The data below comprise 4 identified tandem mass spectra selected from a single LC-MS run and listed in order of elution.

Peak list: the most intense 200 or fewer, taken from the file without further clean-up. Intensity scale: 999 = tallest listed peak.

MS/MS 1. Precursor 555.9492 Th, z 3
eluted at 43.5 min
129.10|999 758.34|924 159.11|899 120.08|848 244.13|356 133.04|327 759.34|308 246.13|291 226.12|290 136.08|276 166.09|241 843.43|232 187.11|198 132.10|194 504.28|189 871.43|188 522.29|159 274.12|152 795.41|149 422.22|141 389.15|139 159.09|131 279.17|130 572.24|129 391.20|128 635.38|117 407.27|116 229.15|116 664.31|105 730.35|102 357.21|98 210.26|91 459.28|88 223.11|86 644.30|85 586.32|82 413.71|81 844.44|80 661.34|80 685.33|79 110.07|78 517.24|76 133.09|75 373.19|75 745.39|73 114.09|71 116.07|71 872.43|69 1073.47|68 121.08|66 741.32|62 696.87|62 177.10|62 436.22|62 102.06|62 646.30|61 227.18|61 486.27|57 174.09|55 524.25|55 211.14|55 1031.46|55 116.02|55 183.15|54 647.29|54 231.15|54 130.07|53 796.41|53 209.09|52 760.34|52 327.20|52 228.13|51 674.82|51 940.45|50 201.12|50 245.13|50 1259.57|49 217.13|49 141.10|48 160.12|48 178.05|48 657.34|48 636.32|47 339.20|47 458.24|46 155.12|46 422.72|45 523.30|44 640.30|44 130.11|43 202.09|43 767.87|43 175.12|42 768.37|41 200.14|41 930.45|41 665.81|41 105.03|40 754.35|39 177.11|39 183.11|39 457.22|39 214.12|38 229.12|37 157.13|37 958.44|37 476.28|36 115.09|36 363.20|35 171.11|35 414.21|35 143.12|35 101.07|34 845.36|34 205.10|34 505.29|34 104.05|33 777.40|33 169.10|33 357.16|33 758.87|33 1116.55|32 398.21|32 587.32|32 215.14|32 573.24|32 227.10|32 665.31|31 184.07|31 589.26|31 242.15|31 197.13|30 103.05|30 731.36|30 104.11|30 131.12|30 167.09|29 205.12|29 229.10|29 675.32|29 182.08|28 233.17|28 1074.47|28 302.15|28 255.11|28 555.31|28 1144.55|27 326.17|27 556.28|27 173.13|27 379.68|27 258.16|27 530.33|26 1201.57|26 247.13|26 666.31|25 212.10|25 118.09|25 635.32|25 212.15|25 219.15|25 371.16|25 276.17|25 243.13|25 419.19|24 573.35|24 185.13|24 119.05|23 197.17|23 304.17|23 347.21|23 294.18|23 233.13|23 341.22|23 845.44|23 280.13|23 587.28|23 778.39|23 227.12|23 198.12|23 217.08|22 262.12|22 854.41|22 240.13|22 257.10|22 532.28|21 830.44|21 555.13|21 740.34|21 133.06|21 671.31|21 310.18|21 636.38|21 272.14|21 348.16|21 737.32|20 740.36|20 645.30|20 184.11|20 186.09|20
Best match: SVDREGNIC[Carbamidomethyl]IDKFI
Confidence: high, 99%
Observed mass: 1664.826 Da
Matched peaks:
132.10 → y1
279.17 → y2
407.27 → y3
522.29 → y4
635.38 → y5
795.41 → y6
398.21 → y6^2
187.11 → b2
458.24 → b4
587.28 → b5
644.30 → b6
758.34 → b7
379.68 → b7^2
871.43 → b8
436.22 → b8^2
1031.46 → b9
1144.55 → b10
1259.57 → b11
767.87 → b13^2
114.09 → y1-H2O
504.28 → y4-H2O
777.40 → y6-H2O
778.39 → y6-NH3
169.10 → b2-H2O
741.32 → b7-NH3
371.16 → b7-NH3^2
854.41 → b8-NH3
685.33 → b12-H2O^2
758.87 → b13-H2O^2
159.11 → a2
730.35 → a7
843.43 → a8
1116.55 → a10
357.21 → int. IDK
389.15 → int. C[Carbamidomethyl]ID
391.20 → int. DKF
457.22 → int. REGN
517.24 → int. C[Carbamidomethyl]IDK
102.06 → immonium E
120.08 → immonium F
133.04 → immonium C(cam)
121.08 → immonium F iso1
160.12 → a2 iso1
505.29 → y4-H2O iso1
523.30 → y4 iso1
636.38 → y5 iso1
645.30 → b6 iso1
731.36 → a7 iso1
759.34 → b7 iso1
760.34 → b7 iso2
768.37 → b13^2 iso1
796.41 → y6 iso1
844.44 → a8 iso1
845.44 → a8 iso2
872.43 → b8 iso1

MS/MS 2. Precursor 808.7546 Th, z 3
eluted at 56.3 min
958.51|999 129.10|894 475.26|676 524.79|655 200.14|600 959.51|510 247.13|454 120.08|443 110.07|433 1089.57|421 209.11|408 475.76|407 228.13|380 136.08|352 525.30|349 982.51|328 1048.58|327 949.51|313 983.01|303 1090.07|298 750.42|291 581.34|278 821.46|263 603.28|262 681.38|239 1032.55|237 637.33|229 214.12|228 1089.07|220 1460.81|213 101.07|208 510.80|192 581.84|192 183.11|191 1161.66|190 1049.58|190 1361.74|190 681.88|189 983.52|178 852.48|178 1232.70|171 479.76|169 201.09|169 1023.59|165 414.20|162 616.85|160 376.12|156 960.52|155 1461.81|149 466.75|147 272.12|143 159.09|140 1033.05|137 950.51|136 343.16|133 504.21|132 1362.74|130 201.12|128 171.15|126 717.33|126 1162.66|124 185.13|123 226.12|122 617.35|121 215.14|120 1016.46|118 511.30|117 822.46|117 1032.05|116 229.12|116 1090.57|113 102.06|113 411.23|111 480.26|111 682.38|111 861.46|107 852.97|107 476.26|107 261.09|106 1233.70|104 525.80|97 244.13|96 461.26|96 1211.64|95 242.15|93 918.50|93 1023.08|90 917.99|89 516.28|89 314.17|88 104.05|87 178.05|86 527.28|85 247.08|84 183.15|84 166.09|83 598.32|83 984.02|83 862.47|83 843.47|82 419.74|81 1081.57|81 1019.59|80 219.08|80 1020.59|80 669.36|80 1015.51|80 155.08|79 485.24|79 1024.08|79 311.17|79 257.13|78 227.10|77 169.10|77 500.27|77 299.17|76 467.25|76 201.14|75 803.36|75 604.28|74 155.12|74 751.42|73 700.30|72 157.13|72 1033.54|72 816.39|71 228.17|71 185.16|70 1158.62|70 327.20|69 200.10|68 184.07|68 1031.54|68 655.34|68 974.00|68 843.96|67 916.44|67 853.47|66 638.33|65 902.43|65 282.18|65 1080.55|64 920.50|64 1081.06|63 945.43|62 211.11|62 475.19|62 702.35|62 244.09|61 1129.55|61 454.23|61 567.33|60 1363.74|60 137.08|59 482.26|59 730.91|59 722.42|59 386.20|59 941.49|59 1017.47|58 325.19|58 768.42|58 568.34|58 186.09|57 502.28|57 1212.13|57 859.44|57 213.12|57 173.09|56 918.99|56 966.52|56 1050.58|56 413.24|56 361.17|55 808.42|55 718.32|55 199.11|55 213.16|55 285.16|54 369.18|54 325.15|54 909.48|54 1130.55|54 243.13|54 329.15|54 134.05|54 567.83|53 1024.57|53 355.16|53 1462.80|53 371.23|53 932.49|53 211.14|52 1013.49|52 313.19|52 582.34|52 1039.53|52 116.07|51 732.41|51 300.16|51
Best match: KLEEHLAQVLAEVKDMEVNID isolated at M+1
Confidence: fairly high, 85%
Runners-up: KLEEHLAQVLAEVKDMEVN[Deamidated]ID - very low, 15%
Observed mass: 2423.242 Da (M+1 peak)
Matched peaks for the first candidate:
134.05 → y1
247.13 → y2
361.17 → y3
371.23 → b3
500.27 → b4
637.33 → b5
750.42 → b6
821.46 → b7
411.23 → b7^2
949.51 → b8
475.26 → b8^2
1048.58 → b9
524.79 → b9^2
1161.66 → b10
581.34 → b10^2
1232.70 → b11
616.85 → b11^2
1361.74 → b12
681.38 → b12^2
1460.81 → b13
730.91 → b13^2
852.48 → b15^2
917.99 → b16^2
982.51 → b17^2
1032.05 → b18^2
1089.07 → b19^2
229.12 → y2-H2O
343.16 → y3-H2O
945.43 → y8-H2O
482.26 → b4-H2O
732.41 → b6-H2O
932.49 → b8-NH3
466.75 → b8-NH3^2
516.28 → b9-NH3^2
843.47 → b15-H2O^2
909.48 → b16-NH3^2
974.00 → b17-NH3^2
1080.55 → b19-NH3^2
1212.13 → precursor^2
299.17 → int. AQV
300.16 → int. AEV
313.19 → int. LAQ
314.17 → int. LAE
327.20 → int. VNI
376.12 → int. DME
413.24 → int. VLAE
475.19 → int. DMEV
504.21 → int. KDME
101.07 → immonium Q
102.06 → immonium E
104.05 → immonium M
110.07 → immonium H
467.25 → b8-NH3^2 iso1
475.76 → b8^2 iso1
476.26 → b8^2 iso2
525.30 → b9^2 iso1
525.80 → b9^2 iso2
581.84 → b10^2 iso1
582.34 → b10^2 iso2
617.35 → b11^2 iso1
638.33 → b5 iso1
681.88 → b12^2 iso1
682.38 → b12^2 iso2
751.42 → b6 iso1
822.46 → b7 iso1
852.97 → b15^2 iso1
853.47 → b15^2 iso2
950.51 → b8 iso1
983.01 → b17^2 iso1
983.52 → b17^2 iso2
984.02 → b17^2 iso3
1032.55 → b18^2 iso1
1033.05 → b18^2 iso2
1033.54 → b18^2 iso3
1049.58 → b9 iso1
1050.58 → b9 iso2
1081.06 → b19-NH3^2 iso1
1081.57 → b19-NH3^2 iso2
1089.57 → b19^2 iso1
1090.07 → b19^2 iso2
1090.57 → b19^2 iso3
1162.66 → b10 iso1
1233.70 → b11 iso1
1362.74 → b12 iso1
1363.74 → b12 iso2
1461.81 → b13 iso1

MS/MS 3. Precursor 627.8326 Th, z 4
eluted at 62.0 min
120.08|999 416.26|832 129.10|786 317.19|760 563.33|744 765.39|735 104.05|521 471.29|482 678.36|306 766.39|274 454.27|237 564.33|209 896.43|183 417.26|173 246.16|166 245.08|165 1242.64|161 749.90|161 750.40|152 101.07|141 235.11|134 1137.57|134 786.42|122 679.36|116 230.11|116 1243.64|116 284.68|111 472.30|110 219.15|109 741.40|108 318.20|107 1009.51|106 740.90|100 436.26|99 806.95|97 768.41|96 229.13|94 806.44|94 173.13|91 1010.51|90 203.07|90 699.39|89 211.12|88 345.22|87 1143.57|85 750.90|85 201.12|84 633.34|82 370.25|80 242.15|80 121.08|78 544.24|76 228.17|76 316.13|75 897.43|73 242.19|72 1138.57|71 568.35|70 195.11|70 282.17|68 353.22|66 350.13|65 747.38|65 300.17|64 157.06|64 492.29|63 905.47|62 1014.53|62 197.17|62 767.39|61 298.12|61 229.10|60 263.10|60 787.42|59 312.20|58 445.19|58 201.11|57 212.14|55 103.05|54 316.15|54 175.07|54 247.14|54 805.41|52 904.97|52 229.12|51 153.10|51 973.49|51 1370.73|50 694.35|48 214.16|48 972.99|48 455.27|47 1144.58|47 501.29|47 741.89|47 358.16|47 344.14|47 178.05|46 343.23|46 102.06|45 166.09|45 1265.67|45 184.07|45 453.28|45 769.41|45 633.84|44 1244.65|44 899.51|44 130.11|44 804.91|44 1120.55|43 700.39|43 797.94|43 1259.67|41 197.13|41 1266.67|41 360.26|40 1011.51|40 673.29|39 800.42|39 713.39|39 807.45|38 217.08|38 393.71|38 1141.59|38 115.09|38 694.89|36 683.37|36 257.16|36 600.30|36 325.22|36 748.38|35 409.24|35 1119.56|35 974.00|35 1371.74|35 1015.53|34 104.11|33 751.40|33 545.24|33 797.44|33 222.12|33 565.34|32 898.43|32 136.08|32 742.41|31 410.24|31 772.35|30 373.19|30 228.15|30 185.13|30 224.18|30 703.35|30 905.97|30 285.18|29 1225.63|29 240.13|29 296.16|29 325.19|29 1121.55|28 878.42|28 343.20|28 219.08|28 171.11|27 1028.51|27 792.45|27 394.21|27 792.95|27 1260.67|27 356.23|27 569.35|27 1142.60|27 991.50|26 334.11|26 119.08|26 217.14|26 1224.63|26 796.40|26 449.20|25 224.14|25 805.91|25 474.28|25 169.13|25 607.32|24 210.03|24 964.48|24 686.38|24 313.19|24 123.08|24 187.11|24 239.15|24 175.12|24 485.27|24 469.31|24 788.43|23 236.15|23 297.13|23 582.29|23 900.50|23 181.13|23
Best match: KLTQPMSLDEVKQLMSDFVARA isolated at M+1
Confidence: high, 99%
Observed mass: 2507.301 Da (M+1 peak)
Matched peaks:
246.16 → y2
317.19 → y3
416.26 → y4
563.33 → y5
282.17 → y5^2
678.36 → y6
765.39 → y7
896.43 → y8
1009.51 → y9
1137.57 → y10
1265.67 → y11
633.34 → y11^2
804.91 → y14^2
904.97 → y16^2
242.19 → b2
343.23 → b3
471.29 → b4
236.15 → b4^2
568.35 → b5
284.68 → b5^2
699.39 → b6
786.42 → b7
393.71 → b7^2
899.51 → b8
1014.53 → b9
1143.57 → b10
1242.64 → b11
1370.73 → b12
749.90 → b13^2
806.44 → b14^2
972.99 → b17^2
228.15 → y2-H2O
229.13 → y2-NH3
300.17 → y3-NH3
878.42 → y8-H2O
991.50 → y9-H2O
1119.56 → y10-H2O
1120.55 → y10-NH3
796.40 → y14-NH3^2
224.18 → b2-H2O
325.22 → b3-H2O
453.28 → b4-H2O
454.27 → b4-NH3
768.41 → b7-H2O
1224.63 → b11-H2O
740.90 → b13-H2O^2
797.44 → b14-H2O^2
964.48 → b17-NH3^2
171.11 → int. VA
173.13 → int. SL-CO
175.07 → int. SD-CO
201.11 → int. PM-CO
201.12 → int. SL
203.07 → int. SD
214.16 → int. QL-CO
217.08 → int. DE-CO
219.08 → int. MS
219.15 → int. FV-CO
228.17 → int. VK
229.10 → int. PM
229.12 → int. LD
230.11 → int. TQ
235.11 → int. DF-CO
242.15 → int. QL
245.08 → int. DE
247.14 → int. FV
257.16 → int. KQ
263.10 → int. DF
298.12 → int. PMS-H2O
316.13 → int. PMS
316.15 → int. SLD
325.19 → int. LTQ-H2O
334.11 → int. MSD
343.20 → int. LTQ
344.14 → int. DEV
350.13 → int. SDF
356.23 → int. VKQ
358.16 → int. LDE
370.25 → int. KQL
373.19 → int. QLM
445.19 → int. SLDE
449.20 → int. SDFV
469.31 → int. VKQL
474.28 → int. FVAR
485.27 → int. EVKQ
501.29 → int. KQLM
544.24 → int. PMSLD
673.29 → int. PMSLDE
101.07 → immonium Q
102.06 → immonium E
104.05 → immonium M
120.08 → immonium F
121.08 → immonium F iso1
285.18 → b5^2 iso1
318.20 → y3 iso1
394.21 → b7^2 iso1
417.26 → y4 iso1
455.27 → b4-NH3 iso1
472.30 → b4 iso1
545.24 → int. PMSLD iso1
564.33 → y5 iso1
565.34 → y5 iso2
569.35 → b5 iso1
633.84 → y11^2 iso1
679.36 → y6 iso1
700.39 → b6 iso1
741.40 → b13-H2O^2 iso1
741.89 → b13-H2O^2 iso2
750.40 → b13^2 iso1
750.90 → b13^2 iso2
751.40 → b13^2 iso3
766.39 → y7 iso1
767.39 → y7 iso2
769.41 → b7-H2O iso1
787.42 → b7 iso1
788.43 → b7 iso2
797.94 → b14-H2O^2 iso1
805.41 → y14^2 iso1
805.91 → y14^2 iso2
806.95 → b14^2 iso1
807.45 → b14^2 iso2
897.43 → y8 iso1
898.43 → y8 iso2
900.50 → b8 iso1
905.47 → y16^2 iso1
905.97 → y16^2 iso2
973.49 → b17^2 iso1
974.00 → b17^2 iso2
1010.51 → y9 iso1
1011.51 → y9 iso2
1015.53 → b9 iso1
1121.55 → y10-NH3 iso1
1138.57 → y10 iso1
1144.58 → b10 iso1
1225.63 → b11-H2O iso1
1243.64 → b11 iso1
1244.65 → b11 iso2
1266.67 → y11 iso1
1371.74 → b12 iso1

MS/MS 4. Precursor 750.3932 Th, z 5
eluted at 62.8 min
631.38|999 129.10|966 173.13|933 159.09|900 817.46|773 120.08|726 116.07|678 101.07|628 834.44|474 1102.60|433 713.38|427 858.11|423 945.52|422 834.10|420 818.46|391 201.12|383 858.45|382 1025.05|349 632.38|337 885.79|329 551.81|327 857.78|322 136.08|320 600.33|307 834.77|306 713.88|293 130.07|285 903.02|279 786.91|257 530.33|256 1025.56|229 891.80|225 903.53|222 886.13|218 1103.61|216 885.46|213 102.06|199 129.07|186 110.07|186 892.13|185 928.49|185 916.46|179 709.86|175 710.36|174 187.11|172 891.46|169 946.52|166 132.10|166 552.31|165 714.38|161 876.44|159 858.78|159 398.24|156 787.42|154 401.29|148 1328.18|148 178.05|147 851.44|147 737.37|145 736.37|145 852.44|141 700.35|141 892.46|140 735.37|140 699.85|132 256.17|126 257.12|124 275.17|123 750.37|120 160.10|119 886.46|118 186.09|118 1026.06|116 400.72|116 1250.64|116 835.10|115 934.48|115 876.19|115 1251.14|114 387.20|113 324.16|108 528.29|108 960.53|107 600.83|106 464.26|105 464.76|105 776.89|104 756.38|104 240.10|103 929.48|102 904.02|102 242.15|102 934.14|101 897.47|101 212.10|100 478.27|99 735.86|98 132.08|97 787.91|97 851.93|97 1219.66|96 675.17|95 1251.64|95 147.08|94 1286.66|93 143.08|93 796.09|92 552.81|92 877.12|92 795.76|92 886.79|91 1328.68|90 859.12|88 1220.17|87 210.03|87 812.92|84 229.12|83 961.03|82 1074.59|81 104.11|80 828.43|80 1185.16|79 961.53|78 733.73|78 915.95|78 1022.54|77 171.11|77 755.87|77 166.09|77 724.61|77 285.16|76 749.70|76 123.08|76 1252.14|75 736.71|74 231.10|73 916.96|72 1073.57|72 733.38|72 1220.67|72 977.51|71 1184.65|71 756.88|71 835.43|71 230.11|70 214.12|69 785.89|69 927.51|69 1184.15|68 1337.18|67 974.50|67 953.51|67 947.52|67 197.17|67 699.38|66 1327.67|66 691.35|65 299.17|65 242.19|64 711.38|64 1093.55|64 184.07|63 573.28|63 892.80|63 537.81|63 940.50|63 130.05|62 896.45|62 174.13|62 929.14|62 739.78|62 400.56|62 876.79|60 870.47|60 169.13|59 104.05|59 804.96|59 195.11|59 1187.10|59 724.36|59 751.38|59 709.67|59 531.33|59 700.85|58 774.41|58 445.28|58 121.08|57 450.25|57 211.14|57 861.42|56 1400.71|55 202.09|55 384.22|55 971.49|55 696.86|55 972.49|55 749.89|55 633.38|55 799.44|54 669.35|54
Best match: KLGQAERTAFPPEFEELVRVSDATQQWTERIL isolated at M+3
Confidence: fairly high, 95%
Observed mass: 3746.930 Da (M+3 peak)
Matched peaks:
132.10 → y1
401.29 → y3
530.33 → y4
631.38 → y5
817.46 → y6
945.52 → y7
1073.57 → y8
724.36 → y12^2
1022.54 → y17^2
242.19 → b2
478.27 → b9^2
1102.60 → b10
551.81 → b10^2
600.33 → b11^2
400.56 → b11^3
713.38 → b13^2
786.91 → b14^2
851.44 → b15^2
915.95 → b16^2
733.73 → b19^3
795.76 → b21^3
1250.64 → b22^2
834.10 → b22^3
857.78 → b23^3
891.46 → b24^3
1400.71 → b25^2
934.14 → b25^3
799.44 → y6-H2O
400.72 → y6-NH3^2
927.51 → y7-H2O
928.49 → y7-NH3
464.26 → y7-H2O^2
528.29 → y8-H2O^2
1327.67 → b24-H2O^2
1328.18 → b24-NH3^2
171.11 → int. LG
186.09 → int. GQ
187.11 → int. VS
195.11 → int. PP
212.10 → int. TQ-H2O
230.11 → int. TQ
231.10 → int. TE
257.12 → int. QQ
299.17 → int. LGQ
324.16 → int. PPE
387.20 → int. ERT
573.28 → int. WTER
101.07 → immonium Q
102.06 → immonium E
120.08 → immonium F
159.09 → immonium W
121.08 → immonium F iso1
160.10 → immonium W iso1
464.76 → y7-H2O^2 iso1
531.33 → y4 iso1
552.31 → b10^2 iso1
552.81 → b10^2 iso2
600.83 → b11^2 iso1
632.38 → y5 iso1
633.38 → y5 iso2
713.88 → b13^2 iso1
714.38 → b13^2 iso2
787.42 → b14^2 iso1
787.91 → b14^2 iso2
796.09 → b21^3 iso1
818.46 → y6 iso1
834.44 → b22^3 iso1
834.77 → b22^3 iso2
835.10 → b22^3 iso3
851.93 → b15^2 iso1
852.44 → b15^2 iso2
858.11 → b23^3 iso1
858.45 → b23^3 iso2
858.78 → b23^3 iso3
891.80 → b24^3 iso1
892.13 → b24^3 iso2
892.46 → b24^3 iso3
916.46 → b16^2 iso1
916.96 → b16^2 iso2
934.48 → b25^3 iso1
946.52 → y7 iso1
947.52 → y7 iso2
1103.61 → b10 iso1
1251.14 → b22^2 iso1
1251.64 → b22^2 iso2
1252.14 → b22^2 iso3
1328.68 → b24-NH3^2 iso1

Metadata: Derived from Macrostomum lignano. Footprint, tail tissue or PNA pull-down proteins reduced (DTT), alkylated (iodoacetamide), digested with trypsin, chymotrypsin, V8, LysC or LysN, ZipTip C18 cleanup; nano-HPLC C18 column coupled to Q Exactive. Conditions of this sample: strain: DV1; material: tail tissue; extract: deglycosylated. Peptides were generated by digestion with Lys-N. The fragmentation method was HCD, and the measurements were made on Q Exactive.